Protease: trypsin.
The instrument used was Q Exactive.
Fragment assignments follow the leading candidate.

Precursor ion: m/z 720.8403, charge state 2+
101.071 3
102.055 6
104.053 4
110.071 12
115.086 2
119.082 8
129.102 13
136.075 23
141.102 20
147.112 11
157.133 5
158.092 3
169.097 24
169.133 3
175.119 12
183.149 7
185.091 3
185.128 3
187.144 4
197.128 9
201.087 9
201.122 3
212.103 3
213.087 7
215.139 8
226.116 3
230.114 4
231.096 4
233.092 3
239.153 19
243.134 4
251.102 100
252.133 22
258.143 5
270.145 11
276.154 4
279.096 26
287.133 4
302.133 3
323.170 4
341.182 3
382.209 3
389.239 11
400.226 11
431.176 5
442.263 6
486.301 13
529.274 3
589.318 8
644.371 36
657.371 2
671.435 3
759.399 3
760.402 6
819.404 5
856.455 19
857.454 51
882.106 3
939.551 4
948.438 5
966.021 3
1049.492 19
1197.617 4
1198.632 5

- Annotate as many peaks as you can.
  102.055,immonium E
129.102,y1-H2O
136.075,immonium Y
147.112,y1
251.102,a2
258.143,y2-H2O
276.154,y2
279.096,b2
302.133,TEA internal
389.239,y3
431.176,ETEA internal
589.318,y5
819.404,y7
948.438,y8
1049.492,y9

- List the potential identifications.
  DYLTETEAELEK
Confidence: 0.99

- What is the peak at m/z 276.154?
  The identity of the m/z 276.154 peak is y2: the last 2 residues (EK), charge 1+.

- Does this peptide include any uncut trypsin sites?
  Zero missed sites.

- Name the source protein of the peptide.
  Ankyrin repeat protein (HMPREF9195_01751, A0AA87NRF4, Treponema medium), residues 196 to 207.